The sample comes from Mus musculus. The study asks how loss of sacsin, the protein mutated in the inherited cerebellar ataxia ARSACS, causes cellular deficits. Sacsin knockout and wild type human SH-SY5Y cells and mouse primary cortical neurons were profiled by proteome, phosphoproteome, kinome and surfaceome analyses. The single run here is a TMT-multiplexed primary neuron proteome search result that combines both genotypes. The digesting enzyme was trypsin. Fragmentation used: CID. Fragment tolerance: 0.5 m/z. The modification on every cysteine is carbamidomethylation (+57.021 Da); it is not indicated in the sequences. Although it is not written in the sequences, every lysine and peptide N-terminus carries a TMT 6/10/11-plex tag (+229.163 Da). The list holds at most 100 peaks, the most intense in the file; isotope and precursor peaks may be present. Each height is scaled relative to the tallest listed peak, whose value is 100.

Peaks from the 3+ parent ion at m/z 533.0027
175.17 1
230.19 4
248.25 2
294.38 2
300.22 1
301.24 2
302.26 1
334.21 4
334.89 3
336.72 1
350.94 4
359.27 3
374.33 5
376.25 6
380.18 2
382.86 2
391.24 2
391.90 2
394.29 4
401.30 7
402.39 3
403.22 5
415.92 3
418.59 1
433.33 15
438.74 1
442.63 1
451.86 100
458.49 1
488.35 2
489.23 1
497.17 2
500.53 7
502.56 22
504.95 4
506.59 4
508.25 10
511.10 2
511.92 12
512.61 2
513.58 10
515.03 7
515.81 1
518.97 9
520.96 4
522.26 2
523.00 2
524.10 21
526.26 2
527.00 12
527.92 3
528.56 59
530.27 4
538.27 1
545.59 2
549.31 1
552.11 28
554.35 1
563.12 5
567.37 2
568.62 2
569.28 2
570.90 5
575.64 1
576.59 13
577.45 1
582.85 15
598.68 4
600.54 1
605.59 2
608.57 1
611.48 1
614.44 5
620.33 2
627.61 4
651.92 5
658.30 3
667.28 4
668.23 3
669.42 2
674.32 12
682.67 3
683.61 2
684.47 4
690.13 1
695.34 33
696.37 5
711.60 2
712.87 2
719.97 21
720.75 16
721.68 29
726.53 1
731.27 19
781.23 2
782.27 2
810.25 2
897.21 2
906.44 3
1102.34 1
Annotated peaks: 451.86: b4++ | 695.34: y4+ | 433.33: y2+ | 582.85: b6++ | 527.00: p-H2O+++ | 376.25: y1+ | 696.37: y4+ isotope | 359.27: y1-NH3+
Candidates:
  KLSDYVGK (prob. 99%)
Modifications: only the fixed ones
Elemental formula: C65[13C]12H128N13[15N]3O19
Calculated mass: 1595.9855 Da
Explained intensity: 28%
Cleavages seen: 3 of 7
Protein: Cilia- and flagella-associated protein 298 (Cfap298, Q8BL95)
Precursor neutral mass: 1595.986 Da
Order not fixed by the main ion series: K1-D4, Y5-V6